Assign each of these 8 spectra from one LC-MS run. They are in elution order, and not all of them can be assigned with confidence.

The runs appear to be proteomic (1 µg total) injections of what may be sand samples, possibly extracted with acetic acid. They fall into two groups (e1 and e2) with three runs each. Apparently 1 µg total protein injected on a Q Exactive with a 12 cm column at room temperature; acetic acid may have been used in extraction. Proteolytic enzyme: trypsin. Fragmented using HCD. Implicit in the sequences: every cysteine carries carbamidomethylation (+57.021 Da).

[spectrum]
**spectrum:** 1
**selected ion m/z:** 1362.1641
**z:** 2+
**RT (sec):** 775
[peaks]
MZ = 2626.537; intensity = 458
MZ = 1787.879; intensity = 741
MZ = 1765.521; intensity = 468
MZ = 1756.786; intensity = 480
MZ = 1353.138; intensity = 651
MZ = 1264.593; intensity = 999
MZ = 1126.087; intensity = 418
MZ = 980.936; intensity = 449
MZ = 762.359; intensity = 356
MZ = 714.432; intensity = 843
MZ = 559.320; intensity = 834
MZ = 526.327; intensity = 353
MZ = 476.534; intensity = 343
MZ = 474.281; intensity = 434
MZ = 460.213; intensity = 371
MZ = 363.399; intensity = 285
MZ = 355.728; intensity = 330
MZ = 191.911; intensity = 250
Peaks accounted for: 559.320 (y5), 1787.879 (y17), 1353.138 (precursor-NH3 2+)
Sequence: GVAMNPVEHPHGGGNHQHIGHPSTVR selected as M+1
How sure: 60%

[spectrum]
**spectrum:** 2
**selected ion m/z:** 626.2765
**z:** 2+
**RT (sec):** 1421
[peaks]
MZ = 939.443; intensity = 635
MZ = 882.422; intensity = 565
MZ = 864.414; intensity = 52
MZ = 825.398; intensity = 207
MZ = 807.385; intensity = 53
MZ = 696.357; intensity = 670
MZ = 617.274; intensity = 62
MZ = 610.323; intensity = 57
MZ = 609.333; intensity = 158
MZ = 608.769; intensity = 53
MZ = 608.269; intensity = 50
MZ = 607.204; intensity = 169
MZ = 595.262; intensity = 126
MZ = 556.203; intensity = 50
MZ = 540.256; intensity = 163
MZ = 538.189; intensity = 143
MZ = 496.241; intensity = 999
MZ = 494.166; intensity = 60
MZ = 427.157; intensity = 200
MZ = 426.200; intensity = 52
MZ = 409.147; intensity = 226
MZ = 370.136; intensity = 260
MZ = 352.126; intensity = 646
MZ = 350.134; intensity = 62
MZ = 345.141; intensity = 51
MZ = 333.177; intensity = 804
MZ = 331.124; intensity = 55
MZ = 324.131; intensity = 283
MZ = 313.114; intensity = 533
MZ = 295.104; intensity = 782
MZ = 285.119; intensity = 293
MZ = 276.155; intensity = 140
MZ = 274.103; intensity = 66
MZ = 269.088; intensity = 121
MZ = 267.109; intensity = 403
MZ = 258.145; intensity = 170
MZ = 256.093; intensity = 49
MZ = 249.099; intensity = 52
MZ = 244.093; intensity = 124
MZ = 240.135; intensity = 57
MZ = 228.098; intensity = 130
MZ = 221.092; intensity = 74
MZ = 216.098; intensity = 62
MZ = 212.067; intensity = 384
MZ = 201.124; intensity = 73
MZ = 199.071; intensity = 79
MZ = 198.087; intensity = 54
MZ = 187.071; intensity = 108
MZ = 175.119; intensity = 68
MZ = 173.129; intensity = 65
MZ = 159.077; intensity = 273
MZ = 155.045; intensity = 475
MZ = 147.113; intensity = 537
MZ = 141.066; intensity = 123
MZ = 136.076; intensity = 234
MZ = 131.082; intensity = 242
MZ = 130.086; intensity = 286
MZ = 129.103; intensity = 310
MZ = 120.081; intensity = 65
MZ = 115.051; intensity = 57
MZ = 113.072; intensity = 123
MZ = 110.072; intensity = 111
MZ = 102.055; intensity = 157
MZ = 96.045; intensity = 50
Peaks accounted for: 147.113 (y1 +K), 276.155 (y2 +E), 333.177 (y3 +G), 496.241 (y4 +Y), 696.357 (y6 +SI), 825.398 (y7 +E), 882.422 (y8 +G), 939.443 (y9 +G), 155.045 (b2 +GN(-nh3)), 212.067 (b3 +G), 313.114 (b4 +T), 370.136 (b5 +G), 427.157 (b6 +G), 556.203 (b7 +E), 129.103 (y1-H2O), 130.086 (y1-NH3), 258.145 (y2-H2O), 807.385 (y7-H2O), 864.414 (y8-H2O), 540.256 (y11-H2O 2+), 295.104 (b4-H2O), 352.126 (b5-H2O), 409.147 (b6-H2O), 538.189 (b7-H2O), 285.119 (a4), 617.274 (precursor-H2O 2+), 115.051 (int GG), 131.082 (int GT-CO), 141.066 (int GT-H2O), 159.077 (int GT), 173.129 (int SI-CO), 187.071 (int GE), 198.087 (int GTG-H2O), 201.124 (int SI), 216.098 (int GTG), 221.092 (int YG), 244.093 (int GGE), 256.093 (int N(-nh3)GT), 274.103 (int GES), 331.124 (int GGES), 345.141 (int TGGE), 350.134 (int YGE), 102.055 (immonium E), 136.076 (immonium Y)
Sequence: GN(-nh3)GTGGESIYGEK
How sure: 75%

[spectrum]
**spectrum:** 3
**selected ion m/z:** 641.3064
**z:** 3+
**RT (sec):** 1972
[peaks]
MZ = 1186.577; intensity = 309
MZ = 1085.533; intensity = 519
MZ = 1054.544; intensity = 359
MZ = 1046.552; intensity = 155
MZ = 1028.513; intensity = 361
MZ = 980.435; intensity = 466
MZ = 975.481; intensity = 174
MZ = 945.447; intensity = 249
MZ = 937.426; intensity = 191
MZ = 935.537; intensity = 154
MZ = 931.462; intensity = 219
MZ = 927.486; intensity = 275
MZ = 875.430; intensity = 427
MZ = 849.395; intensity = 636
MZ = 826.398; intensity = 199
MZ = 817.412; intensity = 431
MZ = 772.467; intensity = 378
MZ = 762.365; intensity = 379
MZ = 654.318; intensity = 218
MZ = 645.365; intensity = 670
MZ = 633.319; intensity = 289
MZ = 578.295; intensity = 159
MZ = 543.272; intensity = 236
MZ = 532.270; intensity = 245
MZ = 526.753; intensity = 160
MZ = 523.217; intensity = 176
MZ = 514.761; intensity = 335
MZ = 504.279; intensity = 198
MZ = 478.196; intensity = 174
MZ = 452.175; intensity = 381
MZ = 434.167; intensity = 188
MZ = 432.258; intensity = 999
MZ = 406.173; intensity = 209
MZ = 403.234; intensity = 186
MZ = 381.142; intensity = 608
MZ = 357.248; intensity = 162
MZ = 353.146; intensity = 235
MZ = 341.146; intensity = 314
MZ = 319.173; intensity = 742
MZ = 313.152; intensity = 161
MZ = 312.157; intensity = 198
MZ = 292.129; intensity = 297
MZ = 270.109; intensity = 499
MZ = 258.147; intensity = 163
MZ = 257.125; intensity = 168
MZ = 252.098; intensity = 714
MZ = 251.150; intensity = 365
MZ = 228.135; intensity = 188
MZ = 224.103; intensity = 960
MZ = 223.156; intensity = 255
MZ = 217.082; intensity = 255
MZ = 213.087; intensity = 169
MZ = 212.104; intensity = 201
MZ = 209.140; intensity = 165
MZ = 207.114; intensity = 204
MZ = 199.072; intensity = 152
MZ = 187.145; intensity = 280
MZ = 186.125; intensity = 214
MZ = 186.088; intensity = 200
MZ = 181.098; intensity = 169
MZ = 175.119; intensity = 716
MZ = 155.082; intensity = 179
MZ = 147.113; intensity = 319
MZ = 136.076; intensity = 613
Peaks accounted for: 175.119 (y1 +R), 319.173 (y3 +GS), 432.258 (y4 +I), 645.365 (y6 +NV), 817.412 (y8 +GD), 931.462 (y9 +N), 1028.513 (y10 +P), 514.761 (y10 2+), 1085.533 (y11 +G), 543.272 (y11 2+), 1186.577 (y12 +T), 252.098 (b3 +N(-nh3)GP), 381.142 (b4 +E), 452.175 (b5 +A), 523.217 (b6 +A), 875.430 (y18-H2O 2+), 434.167 (b5-H2O), 224.103 (a3), 353.146 (a4), 155.082 (int GP), 186.088 (int AN), 212.104 (int PN), 257.125 (int AAN), 258.147 (int VTG)
Sequence: N(-nh3)GPEAANVTGPNGDNVIGSR
How sure: 70%

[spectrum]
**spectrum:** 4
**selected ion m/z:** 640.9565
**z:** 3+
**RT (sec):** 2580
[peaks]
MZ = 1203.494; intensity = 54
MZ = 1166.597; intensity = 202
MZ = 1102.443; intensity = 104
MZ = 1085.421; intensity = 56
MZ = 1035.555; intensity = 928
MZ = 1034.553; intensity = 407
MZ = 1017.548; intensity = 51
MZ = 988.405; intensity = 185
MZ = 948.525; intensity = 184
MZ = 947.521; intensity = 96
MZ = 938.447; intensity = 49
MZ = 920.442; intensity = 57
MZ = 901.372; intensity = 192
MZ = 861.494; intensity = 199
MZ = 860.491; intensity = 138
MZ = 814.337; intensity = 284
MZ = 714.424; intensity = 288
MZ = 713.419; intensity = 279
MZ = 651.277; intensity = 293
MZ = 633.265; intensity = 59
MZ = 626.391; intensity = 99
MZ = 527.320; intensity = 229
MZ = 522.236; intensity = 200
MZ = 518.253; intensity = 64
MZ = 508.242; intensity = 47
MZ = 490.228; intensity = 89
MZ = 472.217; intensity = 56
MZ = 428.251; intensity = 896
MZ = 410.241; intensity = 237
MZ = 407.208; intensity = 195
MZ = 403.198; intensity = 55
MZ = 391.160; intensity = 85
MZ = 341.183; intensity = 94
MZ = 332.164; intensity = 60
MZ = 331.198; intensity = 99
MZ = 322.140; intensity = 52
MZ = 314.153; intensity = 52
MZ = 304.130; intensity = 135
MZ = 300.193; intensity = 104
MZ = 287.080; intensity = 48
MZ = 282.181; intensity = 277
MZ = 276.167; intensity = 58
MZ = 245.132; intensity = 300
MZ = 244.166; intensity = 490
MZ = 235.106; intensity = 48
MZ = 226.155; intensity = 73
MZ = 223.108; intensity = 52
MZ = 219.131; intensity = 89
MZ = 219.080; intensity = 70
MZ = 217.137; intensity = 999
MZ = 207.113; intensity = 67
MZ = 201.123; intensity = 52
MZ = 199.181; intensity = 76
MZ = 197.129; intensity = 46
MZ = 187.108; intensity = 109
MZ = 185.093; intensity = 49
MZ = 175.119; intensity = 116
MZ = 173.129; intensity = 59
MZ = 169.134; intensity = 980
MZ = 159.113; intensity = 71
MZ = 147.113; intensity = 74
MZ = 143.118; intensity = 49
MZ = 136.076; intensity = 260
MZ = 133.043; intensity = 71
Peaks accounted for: 175.119 (y1 +R), 276.167 (y2 +T), 407.208 (y3 +M), 522.236 (y4 +D), 651.277 (y5 +E), 814.337 (y6 +Y), 901.372 (y7 +S), 988.405 (y8 +S), 1102.443 (y9 +N), 1203.494 (y10 +T), 187.108 (b2 +VS), 300.193 (b3 +L), 633.265 (y5-H2O), 1085.421 (y9-NH3), 282.181 (b3-H2O), 159.113 (a2), 133.043 (immonium C(cam)), 136.076 (immonium Y)
Sequence: VSLIGSCTNSSYEDMTR selected as M+1
How sure: 99%
Bond coverage: 12 of 16

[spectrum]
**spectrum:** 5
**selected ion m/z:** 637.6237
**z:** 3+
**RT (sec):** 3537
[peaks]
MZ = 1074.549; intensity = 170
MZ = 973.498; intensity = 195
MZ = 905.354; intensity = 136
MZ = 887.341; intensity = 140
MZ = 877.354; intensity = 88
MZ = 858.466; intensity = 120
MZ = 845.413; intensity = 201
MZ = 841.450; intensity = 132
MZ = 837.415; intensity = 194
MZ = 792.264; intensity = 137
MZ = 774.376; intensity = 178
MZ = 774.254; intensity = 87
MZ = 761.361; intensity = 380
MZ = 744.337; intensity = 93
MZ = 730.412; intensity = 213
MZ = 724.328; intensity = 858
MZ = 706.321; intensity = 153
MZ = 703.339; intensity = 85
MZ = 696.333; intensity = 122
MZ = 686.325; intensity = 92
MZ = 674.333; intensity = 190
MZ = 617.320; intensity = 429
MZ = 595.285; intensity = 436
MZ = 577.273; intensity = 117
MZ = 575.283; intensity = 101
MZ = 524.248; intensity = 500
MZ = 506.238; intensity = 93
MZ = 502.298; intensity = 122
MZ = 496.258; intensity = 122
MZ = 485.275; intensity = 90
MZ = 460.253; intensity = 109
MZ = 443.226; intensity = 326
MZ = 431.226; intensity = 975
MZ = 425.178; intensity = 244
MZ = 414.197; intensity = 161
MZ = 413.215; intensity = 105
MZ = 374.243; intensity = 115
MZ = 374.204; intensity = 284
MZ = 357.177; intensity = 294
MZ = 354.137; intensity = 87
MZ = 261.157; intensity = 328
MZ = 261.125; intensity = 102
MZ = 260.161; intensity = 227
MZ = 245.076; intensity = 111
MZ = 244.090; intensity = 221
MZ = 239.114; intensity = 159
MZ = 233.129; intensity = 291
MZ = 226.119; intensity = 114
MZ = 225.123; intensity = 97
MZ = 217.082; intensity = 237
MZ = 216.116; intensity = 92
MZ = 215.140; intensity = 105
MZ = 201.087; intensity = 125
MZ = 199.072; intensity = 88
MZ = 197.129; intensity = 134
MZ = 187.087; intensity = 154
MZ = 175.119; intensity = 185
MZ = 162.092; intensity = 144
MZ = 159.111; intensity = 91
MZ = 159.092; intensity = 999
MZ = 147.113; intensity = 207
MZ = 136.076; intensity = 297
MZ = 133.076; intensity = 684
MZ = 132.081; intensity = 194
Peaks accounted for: 175.119 (y1 +R), 460.253 (y4 +VAD), 575.283 (y5 +D), 703.339 (y6 +Q), 774.376 (y7 +A), 845.413 (y8 +A), 245.076 (b2 +DE), 443.226 (y4-NH3), 217.082 (a2), 136.076 (immonium Y)
Sequence: DESSPYAAMLAAQDVADR selected as M+1
How sure: 90%
Bond coverage: 7 of 17

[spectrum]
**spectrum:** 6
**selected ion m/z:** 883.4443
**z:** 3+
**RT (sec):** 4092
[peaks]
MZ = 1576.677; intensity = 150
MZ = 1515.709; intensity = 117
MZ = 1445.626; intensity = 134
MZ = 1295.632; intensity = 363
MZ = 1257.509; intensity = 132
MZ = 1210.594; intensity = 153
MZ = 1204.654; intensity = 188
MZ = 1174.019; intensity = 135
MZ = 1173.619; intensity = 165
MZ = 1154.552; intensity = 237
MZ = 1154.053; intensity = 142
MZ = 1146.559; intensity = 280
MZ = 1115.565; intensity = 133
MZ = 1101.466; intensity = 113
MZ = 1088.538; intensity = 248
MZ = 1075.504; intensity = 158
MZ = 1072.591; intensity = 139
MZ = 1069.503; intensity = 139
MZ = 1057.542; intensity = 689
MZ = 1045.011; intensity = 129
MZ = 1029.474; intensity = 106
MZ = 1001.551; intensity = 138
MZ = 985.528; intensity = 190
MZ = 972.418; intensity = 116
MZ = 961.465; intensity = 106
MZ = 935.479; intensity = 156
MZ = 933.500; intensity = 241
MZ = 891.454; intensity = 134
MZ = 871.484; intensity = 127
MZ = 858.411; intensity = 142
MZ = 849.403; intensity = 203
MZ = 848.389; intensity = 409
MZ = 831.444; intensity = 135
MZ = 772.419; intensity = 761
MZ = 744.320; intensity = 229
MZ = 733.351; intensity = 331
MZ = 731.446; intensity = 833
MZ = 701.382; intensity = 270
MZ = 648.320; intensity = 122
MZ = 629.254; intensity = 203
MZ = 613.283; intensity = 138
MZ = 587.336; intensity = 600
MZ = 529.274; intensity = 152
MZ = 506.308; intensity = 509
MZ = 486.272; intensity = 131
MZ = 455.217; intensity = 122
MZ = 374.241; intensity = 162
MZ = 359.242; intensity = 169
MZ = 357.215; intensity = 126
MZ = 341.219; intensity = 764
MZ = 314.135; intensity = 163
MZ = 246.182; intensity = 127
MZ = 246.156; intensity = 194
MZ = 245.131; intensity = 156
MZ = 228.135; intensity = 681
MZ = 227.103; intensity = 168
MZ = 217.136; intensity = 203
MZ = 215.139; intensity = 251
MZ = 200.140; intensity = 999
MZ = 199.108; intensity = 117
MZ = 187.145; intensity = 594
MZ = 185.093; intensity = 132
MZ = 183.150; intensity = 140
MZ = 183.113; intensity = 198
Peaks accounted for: 246.182 (y2 +VK), 374.241 (y3 +Q), 731.446 (y6 +PFL), 933.500 (y8 +SD), 1204.654 (y11 +TGI), 891.454 (y16 2+), 1045.011 (y19 2+ +GYS), 1088.538 (y20 2+ +S), 1154.053 (y21 2+ +M), 1210.594 (y22 2+ +L), 228.135 (b2 +NL), 341.219 (b3 +L), 357.215 (y3-NH3), 848.389 (b8-H2O), 849.403 (b16-NH3 2+), 200.140 (a2), 314.135 (int SPE), 486.272 (int PFLQ), 1154.552 (y21 2+ isotope)
Sequence: NLLMSGYSPEHDVTGISDPFLQVK selected as M+1
How sure: 90%
Bond coverage: 10 of 23

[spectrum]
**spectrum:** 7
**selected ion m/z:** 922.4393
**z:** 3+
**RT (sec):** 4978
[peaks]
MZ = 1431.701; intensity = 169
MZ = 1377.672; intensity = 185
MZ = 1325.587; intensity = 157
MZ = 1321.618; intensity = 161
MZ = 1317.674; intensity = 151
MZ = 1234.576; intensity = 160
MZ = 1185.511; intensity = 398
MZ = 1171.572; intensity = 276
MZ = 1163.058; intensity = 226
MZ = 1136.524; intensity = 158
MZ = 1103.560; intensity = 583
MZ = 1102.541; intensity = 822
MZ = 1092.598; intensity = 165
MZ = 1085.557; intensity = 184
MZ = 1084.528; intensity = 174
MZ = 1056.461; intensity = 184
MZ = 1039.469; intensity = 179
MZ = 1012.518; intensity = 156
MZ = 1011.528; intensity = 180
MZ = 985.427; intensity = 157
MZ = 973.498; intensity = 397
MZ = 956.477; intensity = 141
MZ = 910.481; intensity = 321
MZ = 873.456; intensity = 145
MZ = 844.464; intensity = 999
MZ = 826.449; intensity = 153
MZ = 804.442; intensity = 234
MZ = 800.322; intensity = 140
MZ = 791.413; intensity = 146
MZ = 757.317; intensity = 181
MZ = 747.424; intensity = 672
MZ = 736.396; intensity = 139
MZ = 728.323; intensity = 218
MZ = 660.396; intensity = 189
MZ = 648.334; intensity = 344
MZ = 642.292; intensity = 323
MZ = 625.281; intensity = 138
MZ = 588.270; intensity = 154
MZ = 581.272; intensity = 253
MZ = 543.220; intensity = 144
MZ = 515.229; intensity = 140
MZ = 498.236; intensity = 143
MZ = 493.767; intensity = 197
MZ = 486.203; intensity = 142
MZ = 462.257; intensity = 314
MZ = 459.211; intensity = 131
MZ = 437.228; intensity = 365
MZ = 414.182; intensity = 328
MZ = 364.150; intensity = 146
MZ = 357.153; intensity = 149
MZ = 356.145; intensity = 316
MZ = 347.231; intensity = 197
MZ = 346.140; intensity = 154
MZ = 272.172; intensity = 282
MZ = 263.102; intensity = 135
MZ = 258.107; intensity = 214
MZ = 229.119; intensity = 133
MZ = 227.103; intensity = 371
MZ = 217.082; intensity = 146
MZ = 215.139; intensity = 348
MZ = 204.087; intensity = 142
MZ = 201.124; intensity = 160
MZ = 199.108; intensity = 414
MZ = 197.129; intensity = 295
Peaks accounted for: 347.231 (y3 +TVK), 462.257 (y4 +D), 648.334 (y5 +W), 844.464 (y7 +PV), 973.498 (y8 +E), 1102.541 (y9 +E), 1431.701 (y12 +DTL), 414.182 (b4), 543.220 (b5 +E), 642.292 (b6 +V), 757.317 (b7 +D), 985.427 (b9 +LD), 1056.461 (b10 +A), 1185.511 (b11 +E), 826.449 (y7-H2O), 956.477 (y8-NH3), 1084.528 (y9-H2O), 515.229 (a5), 346.140 (int FDT-H2O), 356.145 (int EEP), 364.150 (int FDT), 459.211 (int DTLE), 486.203 (int PMQE), 498.236 (int PVWD)
Sequence: GPMQEVDLDAEFDTLEEPVWDTVK selected as M+2
How sure: 90%
Bond coverage: 14 of 23

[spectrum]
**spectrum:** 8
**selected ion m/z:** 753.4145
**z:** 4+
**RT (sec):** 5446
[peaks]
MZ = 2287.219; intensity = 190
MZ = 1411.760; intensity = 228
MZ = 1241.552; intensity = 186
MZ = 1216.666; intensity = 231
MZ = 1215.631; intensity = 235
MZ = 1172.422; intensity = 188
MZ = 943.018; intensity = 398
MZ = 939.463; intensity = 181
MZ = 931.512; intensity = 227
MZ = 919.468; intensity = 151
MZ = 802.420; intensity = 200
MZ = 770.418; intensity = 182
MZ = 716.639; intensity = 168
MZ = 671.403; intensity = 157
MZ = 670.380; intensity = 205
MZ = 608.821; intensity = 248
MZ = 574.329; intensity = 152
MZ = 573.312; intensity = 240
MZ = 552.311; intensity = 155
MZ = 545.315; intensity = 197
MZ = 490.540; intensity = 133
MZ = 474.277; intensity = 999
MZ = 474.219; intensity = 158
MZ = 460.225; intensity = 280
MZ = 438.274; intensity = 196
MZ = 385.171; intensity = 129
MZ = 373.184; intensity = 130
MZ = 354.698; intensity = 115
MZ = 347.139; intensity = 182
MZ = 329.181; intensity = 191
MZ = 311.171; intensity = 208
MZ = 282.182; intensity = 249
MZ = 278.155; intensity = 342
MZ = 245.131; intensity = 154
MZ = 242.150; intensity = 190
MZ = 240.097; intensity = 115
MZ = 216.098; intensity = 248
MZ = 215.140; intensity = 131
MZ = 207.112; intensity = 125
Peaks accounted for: 278.155 (y2 +MK), 474.277 (y4 +PV), 931.512 (y8), 1215.631 (y10 +HF), 943.018 (y17 2+), 329.181 (b3 +LSQ), 460.225 (b4 +M), 573.312 (b5 +L), 311.171 (b3-H2O), 545.315 (a5), 242.150 (int AGL), 282.182 (int PAL), 347.139 (int SQM), 438.274 (int PVIQ)
Sequence: LSQMLPVIQNPALFAGLHFFNPVPVMK selected as M+2
How sure: 85%
Could also be: LSQMLPVIQN(deam)PALFAGLHFFNPVPVMK selected as M+1 (5%)
The 1 Da shift has two readings: isotope or deamidation.
Bond coverage: 8 of 26